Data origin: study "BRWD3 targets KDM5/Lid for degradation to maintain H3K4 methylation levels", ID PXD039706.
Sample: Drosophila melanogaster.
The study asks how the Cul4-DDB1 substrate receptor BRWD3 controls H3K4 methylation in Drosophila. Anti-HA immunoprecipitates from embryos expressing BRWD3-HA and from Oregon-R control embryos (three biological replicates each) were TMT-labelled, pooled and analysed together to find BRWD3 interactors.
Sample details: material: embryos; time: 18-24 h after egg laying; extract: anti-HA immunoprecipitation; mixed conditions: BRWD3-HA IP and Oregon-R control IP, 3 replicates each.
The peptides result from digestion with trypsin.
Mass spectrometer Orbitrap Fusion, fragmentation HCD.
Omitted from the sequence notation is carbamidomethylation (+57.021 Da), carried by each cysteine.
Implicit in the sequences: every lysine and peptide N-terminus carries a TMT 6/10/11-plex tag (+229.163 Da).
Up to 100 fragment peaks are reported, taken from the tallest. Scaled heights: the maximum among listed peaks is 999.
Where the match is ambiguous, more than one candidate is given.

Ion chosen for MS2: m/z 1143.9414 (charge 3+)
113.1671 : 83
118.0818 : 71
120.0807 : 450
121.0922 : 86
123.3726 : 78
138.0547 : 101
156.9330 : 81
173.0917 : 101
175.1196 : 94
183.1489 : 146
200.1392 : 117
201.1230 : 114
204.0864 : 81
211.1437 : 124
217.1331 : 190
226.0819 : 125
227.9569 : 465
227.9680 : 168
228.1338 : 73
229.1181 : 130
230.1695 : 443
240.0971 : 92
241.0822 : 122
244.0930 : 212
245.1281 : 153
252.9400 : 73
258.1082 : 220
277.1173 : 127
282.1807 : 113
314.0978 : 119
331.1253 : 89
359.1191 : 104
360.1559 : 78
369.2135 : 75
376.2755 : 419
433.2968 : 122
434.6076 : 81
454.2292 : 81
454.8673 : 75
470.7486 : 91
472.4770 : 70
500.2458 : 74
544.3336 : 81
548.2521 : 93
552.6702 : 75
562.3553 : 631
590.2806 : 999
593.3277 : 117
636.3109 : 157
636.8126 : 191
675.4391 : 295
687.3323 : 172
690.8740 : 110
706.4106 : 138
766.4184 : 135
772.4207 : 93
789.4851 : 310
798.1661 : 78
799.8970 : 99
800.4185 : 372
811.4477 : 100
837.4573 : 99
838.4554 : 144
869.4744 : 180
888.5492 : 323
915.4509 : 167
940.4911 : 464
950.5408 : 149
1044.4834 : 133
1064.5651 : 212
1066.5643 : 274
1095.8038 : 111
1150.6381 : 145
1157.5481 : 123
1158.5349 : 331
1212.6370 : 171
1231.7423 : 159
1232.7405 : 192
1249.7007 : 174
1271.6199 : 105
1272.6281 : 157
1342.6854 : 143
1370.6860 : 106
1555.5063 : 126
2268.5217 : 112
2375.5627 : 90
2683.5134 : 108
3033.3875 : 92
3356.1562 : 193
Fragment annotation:
y1 +K: 376.2755
y2 +W: 562.3553
y3 +I: 675.4391
y4 +N: 789.4851
y5 +V: 888.5492
y8 +PFV: 1231.7423
b3 +NMD: 590.2806
b4 +P: 687.3323
b5 +L: 800.4185
b6 +N(+0.98): 915.4509
b7 +E: 1044.4834
b8 +N: 1158.5349
b9 +I: 1271.6199
b10 +V: 1370.6860
y11-H2O++: 772.4207
a10: 1342.6854
internal SQD: 331.1253
internal N(+0.98)EN: 359.1191
internal DPF: 360.1559
imm F: 120.0807
intact tag: 230.1695
y8 13C: 1232.7405
b9 13C: 1272.6281
Best hit: NMDPLN(+0.98)ENIVSLLQGSQDPFVVNIWK, firm, 99%
Theoretical neutral mass: 3428.8056 Da | Mass error: -0.9 ppm | Intensity explained: 42% | Cleavages seen: 14 of 25 | Precursor neutral mass: 3428.802 Da | Order not fixed by the main ion series: N1-D3, S11-D18, P19-V21